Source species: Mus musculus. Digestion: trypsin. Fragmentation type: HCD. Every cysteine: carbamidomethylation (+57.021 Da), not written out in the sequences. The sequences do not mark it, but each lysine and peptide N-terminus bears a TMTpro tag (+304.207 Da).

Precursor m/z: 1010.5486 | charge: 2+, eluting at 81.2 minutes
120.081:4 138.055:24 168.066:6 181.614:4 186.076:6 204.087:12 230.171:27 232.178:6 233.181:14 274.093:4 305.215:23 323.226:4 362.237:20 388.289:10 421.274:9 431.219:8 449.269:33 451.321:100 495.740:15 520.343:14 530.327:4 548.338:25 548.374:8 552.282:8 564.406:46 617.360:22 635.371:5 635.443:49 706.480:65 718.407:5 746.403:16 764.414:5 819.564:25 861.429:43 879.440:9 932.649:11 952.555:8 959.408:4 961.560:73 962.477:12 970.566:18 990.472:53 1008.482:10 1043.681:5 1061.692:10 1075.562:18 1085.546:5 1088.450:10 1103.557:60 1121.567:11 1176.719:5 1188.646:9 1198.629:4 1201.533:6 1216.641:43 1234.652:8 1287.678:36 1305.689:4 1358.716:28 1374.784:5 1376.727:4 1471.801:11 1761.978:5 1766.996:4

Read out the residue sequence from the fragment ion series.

The precursor appears at m/z 1010.5486 with charge 2+; its neutral mass is 2019.083 Da.

Stepping through the y ions from the C-terminus, beginning from water plus a proton (19.018):
y1 451.321: +432.303 = K(+304.21)
y2 564.406: +113.085 = L/I
y3 635.443: +71.037 = A
y4 706.480: +71.037 = A
y5 819.564: +113.084 = L/I
y6 932.649: +113.085 = L/I
y7 1061.692: +129.043 = E
y8 1176.719: +115.027 = D
The whole peptide (MH+) lies 843.37 above the last y ion, matching residues left unassigned

b fragments, read from the N-terminus, starting with one proton (1.007):
b1 362.237: +361.230 = G with the terminal +304.21
b2 449.269: +87.032 = S
b3 548.338: +99.069 = V
b? 959.408: +411.070 = residues left unassigned
b? 1088.450: +129.042 = E
b? 1201.533: +113.083 = L/I

Between the cleavages of b 548.338 and y 1176.719, by the precursor mass: 296.04 = residues left unassigned

Together the steps give GSV<296.04>DELLAALK, with each open stretch written as its mass. L = Leu or Ile.

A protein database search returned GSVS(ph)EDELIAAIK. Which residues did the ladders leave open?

S(ph)E accounts for the 296.04 gap (calc. 296.041).
Peptide mass: 2019.079 Da (calculated).

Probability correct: 0.99
Peak annotations:
  451.321 y1
  564.406 y2
  635.443 y3
  706.480 y4
  819.564 y5
  932.649 y6
  1061.692 y7
  1176.719 y8
  362.237 b1
  449.269 b2
  548.338 b3
  959.408 b6
  1088.450 b7
  1201.533 b8
  1043.681 y7-18
  1374.784 y10-98
  530.327 b3-18
  617.360 b4-98
  746.403 b5-98
  861.429 b6-98
  990.472 b7-98
  1103.557 b8-98
  1216.641 b9-98
  1287.678 b10-98
  1358.716 b11-98
  1471.801 b12-98
  421.274 a2
  520.343 a3
  961.560 parent-98(2+)
  305.215 cleaved tag